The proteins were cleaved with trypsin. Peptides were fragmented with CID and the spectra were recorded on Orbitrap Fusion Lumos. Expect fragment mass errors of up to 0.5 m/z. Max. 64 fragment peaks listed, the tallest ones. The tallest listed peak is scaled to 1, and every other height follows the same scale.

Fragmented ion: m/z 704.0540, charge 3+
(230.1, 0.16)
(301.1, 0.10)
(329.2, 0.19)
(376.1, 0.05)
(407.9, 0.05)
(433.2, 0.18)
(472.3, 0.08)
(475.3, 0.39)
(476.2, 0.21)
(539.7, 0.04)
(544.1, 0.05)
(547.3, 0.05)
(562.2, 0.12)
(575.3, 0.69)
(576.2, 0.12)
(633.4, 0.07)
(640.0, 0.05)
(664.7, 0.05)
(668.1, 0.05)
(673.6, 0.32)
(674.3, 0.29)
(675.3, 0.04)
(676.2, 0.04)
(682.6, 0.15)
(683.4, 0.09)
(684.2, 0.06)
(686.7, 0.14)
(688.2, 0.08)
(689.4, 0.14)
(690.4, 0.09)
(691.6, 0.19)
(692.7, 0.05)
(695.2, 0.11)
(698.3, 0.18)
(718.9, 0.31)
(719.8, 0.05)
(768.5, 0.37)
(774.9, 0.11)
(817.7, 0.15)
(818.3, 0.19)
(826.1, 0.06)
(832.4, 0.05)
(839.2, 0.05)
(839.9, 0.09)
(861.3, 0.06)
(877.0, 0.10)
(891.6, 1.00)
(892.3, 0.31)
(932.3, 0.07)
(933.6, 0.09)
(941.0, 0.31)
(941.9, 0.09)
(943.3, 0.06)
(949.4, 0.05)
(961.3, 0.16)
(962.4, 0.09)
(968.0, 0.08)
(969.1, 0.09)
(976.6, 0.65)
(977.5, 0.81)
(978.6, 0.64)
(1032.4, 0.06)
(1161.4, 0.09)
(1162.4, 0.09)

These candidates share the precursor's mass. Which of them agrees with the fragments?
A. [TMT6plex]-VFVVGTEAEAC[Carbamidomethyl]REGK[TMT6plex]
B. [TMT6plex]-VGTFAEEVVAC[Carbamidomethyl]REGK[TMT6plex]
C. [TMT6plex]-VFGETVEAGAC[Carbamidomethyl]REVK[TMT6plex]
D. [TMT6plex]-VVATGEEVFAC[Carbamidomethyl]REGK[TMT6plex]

Answer: A
Ion types: b and y; matched: 22 for A, 11 for B, 8 for C and 11 for D.

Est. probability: 99%
Fragment annotation: 376.1 [y(1)] | 433.2 [y(2)] | 562.2 [y(3)] | 949.4 [y(6)] | 475.3 [y(6)^2] | 539.7 [y(7)^2] | 640.0 [y(9)^2] | 718.9 [y(11)^2] | 768.5 [y(12)^2] | 818.3 [y(13)^2] | 891.6 [y(14)^2] | 329.2 [b(1)] | 674.3 [b(4)] | 832.4 [b(6)] | 1032.4 [b(8)] | 1161.4 [b(9)] | 774.9 [b(12)^2] | 839.9 [b(13)^2] | 472.3 [b(7)-H2O^2] | 301.1 [a(1)] | 547.3 [a(3)] | 575.3 [b(3) or y(8)^2] | 698.3 [precursor-H2O^3] | 675.3 [b(4) iso1]